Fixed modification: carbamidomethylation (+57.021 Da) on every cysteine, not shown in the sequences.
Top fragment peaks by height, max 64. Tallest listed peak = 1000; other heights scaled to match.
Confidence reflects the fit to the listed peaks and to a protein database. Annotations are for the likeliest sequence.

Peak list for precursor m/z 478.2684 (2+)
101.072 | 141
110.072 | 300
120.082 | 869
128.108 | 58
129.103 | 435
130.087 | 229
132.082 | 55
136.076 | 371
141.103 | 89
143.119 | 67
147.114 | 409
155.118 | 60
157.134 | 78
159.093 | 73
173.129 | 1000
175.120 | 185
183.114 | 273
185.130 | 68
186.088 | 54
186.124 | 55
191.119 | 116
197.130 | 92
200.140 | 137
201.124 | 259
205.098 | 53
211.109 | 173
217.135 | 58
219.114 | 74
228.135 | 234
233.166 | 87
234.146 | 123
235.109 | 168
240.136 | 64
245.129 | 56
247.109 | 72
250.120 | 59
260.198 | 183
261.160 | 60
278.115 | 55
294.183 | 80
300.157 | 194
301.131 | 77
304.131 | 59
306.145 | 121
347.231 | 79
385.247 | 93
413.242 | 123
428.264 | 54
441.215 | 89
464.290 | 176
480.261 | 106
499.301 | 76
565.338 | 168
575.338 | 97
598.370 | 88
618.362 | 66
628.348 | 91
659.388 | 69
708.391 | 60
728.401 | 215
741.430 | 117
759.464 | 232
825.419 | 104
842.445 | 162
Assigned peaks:
mz,ion
147.114,y1
260.198,y2
464.290,y4
565.338,y5
728.401,y6
842.445,y7
228.135,b2
129.103,y1-18
130.087,y1-17
825.419,y7-17
211.109,b2-17
200.140,a2
306.145,internal TGF
120.082,imm(F)
136.076,imm(Y)
First choice: LNYTGFIK
Posterior probability: 99%
Calculated mass: 954.5175 Da; Protein match: Vacuolar transporter chaperone (VTC3, A0A1D8PSJ6); Residues: 111-118

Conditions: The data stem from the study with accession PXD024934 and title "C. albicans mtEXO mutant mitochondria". The analysed material came from Candida albicans. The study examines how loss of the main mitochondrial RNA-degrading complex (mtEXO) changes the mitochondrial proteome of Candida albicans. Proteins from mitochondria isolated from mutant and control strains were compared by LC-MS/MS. Conditions of this sample: material: isolated mitochondria; extract: FASP trypsin digest. Protease for the digest: trypsin. Tandem mass spectra were obtained on LTQ Orbitrap Elite by means of HCD fragmentation.